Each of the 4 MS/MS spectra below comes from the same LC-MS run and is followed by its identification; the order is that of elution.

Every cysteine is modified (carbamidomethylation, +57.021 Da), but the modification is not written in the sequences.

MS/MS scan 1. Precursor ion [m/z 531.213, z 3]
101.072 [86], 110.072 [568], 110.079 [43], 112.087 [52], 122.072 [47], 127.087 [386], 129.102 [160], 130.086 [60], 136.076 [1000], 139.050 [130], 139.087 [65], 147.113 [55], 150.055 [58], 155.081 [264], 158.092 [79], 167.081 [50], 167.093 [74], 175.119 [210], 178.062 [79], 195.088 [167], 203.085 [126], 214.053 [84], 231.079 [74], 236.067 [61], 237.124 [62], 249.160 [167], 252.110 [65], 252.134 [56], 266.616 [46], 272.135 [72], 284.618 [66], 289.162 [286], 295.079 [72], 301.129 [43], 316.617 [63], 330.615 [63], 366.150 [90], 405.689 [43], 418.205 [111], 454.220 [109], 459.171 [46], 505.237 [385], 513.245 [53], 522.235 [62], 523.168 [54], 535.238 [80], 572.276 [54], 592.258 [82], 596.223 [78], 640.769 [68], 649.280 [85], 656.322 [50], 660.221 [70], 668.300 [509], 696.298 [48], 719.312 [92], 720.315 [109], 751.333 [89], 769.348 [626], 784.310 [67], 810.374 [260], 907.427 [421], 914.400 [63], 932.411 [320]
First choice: M(+15.99)M(+15.99)NGGHYTYSENR
Match confidence: almost certain, 99%
Not ruled out: none in contention
Mods: oxidation on M1 and oxidation on M2; Formula: C64H94N20O24S2; Share of listed intensity explained: 60%; Protein: Parkinson disease protein 7 (PARK7, Q99497); Location: 133-145; Protein's organism: Homo sapiens; Precursor neutral mass: 1590.617 Da; Residues the ladder does not order: none
Labelled peaks: 110.072 (imm(H)) | 112.087 (imm(R-NH3)) | 136.076 (imm(Y)) | 158.092 (y1-NH3) | 167.093 (int GH-CO) | 175.119 (y1) | 195.088 (int GH) | 231.079 (b2-CH4SO) | 252.110 (int GGH) | 272.135 (y2-NH3) | 289.162 (y2) | 295.079 (b2) | 301.129 (int HY) | 330.615 (b6++) | 366.150 (int NGGH) | 418.205 (y3) | 505.237 (y4) | 523.168 (b5) | 535.238 (y8++) | 592.258 (y10++) | 596.223 (b6-CH4SO) | 640.769 (y11-NH3++) | 649.280 (y11++) | 660.221 (b6) | 668.300 (y5) | 751.333 (y6-H2O) | 769.348 (y6) | 914.400 (y7-H2O) | 932.411 (y7)

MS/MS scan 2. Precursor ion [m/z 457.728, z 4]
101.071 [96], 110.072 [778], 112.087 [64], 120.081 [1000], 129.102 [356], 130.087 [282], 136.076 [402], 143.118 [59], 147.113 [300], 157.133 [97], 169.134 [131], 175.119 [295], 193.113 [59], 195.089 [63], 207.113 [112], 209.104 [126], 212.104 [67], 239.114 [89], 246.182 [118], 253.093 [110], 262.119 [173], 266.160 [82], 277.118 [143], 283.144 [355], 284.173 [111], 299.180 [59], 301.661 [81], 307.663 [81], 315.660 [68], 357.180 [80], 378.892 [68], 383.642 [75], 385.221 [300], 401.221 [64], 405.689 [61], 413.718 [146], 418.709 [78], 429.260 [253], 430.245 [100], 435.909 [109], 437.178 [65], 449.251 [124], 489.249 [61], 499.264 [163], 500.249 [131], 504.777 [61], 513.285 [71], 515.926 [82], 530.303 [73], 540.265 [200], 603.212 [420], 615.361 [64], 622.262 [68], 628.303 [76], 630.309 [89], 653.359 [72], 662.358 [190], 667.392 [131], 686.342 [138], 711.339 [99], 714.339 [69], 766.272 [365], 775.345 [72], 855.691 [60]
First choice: NPVHNGHALLM(+15.99)QDTHK
Match confidence: highly likely, 90%
Not ruled out: none in contention
Mods: oxidation on M11; Formula: C77H122N26O24S; Share of listed intensity explained: 29%; Protein: Bifunctional 3'-phosphoadenosine 5'-phosphosulfate synthase 1 (PAPSS1, O43252); Location: 422-437; Protein's organism: Homo sapiens; Precursor neutral mass: 1826.883 Da; Residues the ladder does not order: N1-P2, V3-L10
Labelled peaks: 101.071 (imm(Q)) | 110.072 (imm(H)) | 129.102 (y1-H2O) | 130.087 (y1-NH3) | 147.113 (y1) | 193.113 (y3++) | 212.104 (b2) | 266.160 (y2-H2O) | 284.173 (y2) | 385.221 (y3) | 405.689 (b8-NH3++) | 500.249 (y4) | 628.303 (y5) | 711.339 (y6-CH4SO) | 775.345 (y6)

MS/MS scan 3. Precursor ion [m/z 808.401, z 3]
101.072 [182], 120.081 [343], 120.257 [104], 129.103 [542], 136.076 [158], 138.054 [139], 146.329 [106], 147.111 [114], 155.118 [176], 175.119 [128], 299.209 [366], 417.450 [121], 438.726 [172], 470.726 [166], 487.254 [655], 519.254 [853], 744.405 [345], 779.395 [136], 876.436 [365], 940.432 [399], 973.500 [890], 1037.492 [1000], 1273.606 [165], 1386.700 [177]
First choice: KVAPQNDSFGTQLPPM(+15.99)HQQQR
Match confidence: highly likely, 90%
Not ruled out: none in contention
Mods: oxidation on M16; Formula: C103H163N33O33S; Share of listed intensity explained: 72%; Protein: Isoform 2 of Far upstream element-binding protein 1 (FUBP1, Q96AE4-2); Location: 77-97; Protein's organism: Homo sapiens; Precursor neutral mass: 2422.181 Da; Residues the ladder does not order: K1-A3, P4-Q12, P15-Q20
Labelled peaks: 101.072 (imm(Q)) | 120.081 (imm(F)) | 175.119 (y1) | 299.209 (b3) | 438.726 (y7-CH4SO++) | 470.726 (y7++) | 487.254 (y8-CH4SO++) | 519.254 (y8++) | 779.395 (y6-CH4SO) | 940.432 (y7) | 973.500 (y8-CH4SO) | 1037.492 (y8) | 1273.606 (b12) | 1386.700 (b13)

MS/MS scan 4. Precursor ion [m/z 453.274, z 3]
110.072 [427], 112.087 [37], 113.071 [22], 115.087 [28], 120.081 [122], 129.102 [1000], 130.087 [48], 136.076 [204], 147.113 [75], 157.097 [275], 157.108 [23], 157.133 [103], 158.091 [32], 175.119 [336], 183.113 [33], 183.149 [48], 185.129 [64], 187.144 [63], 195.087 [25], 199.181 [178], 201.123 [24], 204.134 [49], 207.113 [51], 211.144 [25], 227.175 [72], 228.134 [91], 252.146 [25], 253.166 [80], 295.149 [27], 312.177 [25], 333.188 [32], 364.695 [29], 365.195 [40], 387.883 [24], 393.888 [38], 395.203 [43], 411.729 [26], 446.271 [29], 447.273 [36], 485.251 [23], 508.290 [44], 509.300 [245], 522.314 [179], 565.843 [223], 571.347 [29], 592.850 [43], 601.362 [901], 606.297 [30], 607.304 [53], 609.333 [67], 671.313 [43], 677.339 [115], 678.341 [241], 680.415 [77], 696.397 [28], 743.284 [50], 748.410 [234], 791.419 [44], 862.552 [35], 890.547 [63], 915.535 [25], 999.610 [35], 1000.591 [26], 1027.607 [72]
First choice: GVALLRPEPLHR
Match confidence: almost certain, 99%
Not ruled out: none in contention
Mods: none; Formula: C61H104N20O15; Share of listed intensity explained: 68%; Protein: Phosphatidylserine lipase ABHD16A (ABHD16A, O95870); Location: 179-190; Protein's organism: Homo sapiens; Precursor neutral mass: 1356.800 Da; Residues the ladder does not order: G1-V2, L5-R6, P7-E8, P9-L10
Labelled peaks: 110.072 (imm(H)) | 112.087 (imm(R-NH3)) | 129.102 (a2) | 157.097 (b2) | 157.108 (y1-H2O) | 157.133 (int AL-CO) | 158.091 (y1-NH3) | 175.119 (y1) | 183.149 (int PL-CO) | 185.129 (int AL) | 199.181 (int LL-CO) | 211.144 (int PL) | 227.175 (int LL) | 228.134 (b3) | 295.149 (y2-NH3) | 312.177 (y2) | 447.273 (prec-H2O+++) | 509.300 (y8++) | 522.314 (y4) | 565.843 (y9++) | 592.850 (y10-NH3++) | 601.362 (y10++) | 748.410 (y6) | 915.535 (b9-H2O)

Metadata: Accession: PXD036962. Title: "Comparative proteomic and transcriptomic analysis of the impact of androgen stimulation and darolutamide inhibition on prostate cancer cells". Sample: Homo sapiens. Sample conditions: strain: VCaP; material: prostate cancer cell line. The proteins had been digested by trypsin. Spectra from Q Exactive Plus, fragmentation method HCD.